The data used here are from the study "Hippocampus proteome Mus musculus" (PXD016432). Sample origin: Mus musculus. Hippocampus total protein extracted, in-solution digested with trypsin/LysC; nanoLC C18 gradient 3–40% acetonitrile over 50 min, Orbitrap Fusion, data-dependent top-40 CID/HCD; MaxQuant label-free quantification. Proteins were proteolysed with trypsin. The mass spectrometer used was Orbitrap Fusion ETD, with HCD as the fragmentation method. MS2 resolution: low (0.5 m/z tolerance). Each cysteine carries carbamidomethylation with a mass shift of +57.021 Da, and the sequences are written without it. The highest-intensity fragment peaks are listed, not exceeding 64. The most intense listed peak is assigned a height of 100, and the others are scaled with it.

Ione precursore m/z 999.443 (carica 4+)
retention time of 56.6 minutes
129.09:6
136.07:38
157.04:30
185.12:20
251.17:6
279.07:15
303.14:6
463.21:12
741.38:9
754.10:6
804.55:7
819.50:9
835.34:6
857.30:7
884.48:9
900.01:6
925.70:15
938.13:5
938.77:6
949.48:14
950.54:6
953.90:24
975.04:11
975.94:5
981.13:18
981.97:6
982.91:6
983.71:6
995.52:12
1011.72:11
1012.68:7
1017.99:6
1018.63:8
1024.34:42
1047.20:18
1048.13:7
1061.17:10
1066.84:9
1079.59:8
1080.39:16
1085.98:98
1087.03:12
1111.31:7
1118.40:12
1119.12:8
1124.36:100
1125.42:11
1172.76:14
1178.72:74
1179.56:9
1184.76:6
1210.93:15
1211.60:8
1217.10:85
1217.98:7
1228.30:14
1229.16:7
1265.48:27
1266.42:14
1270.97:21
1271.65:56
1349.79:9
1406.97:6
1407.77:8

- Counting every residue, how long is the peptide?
  It has 34 residues.

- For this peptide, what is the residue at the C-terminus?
  R, that is, arginine.

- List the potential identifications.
  ALYDYDGQEQDELSFKAGDELTKLGEEDEQGWCR [secure]

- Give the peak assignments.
  - 835.34: y6
- 1079.59: y8
- 1265.48: y10
- 754.10: y12^2+
- 804.55: y13^2+
- 925.70: y15^2+
- 982.91: y16^2+
- 1011.72: y17^2+
- 1047.20: y18^2+
- 1111.31: y19^2+
- 1184.76: y20^2+
- 1228.30: y21^2+
- 900.01: y23^3+
- 1406.97: y24^2+
- 938.13: y24^3+
- 981.13: y25^3+
- 1066.84: y27^3+
- 1085.98: y28^3+
- 1270.97: y32^3+
- 185.12: b2
- 463.21: b4
- 741.38: b6
- 157.04: a2 or y1-H2O
- 136.07: imm(Y)
- 1266.42: y10 iso1

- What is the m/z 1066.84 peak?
  It is y27^3+ at m/z 1066.84: the last 27 residues (QEQDELSFKAGDELTKLGEEDEQGWCR), charge 3+.

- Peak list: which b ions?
  b2, b4 and b6.

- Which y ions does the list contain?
  y6, y8, y10, y12, y13, y15, y16, y17, y18, y19, y20, y21, y23, y24, y25, y27, y28 and y32.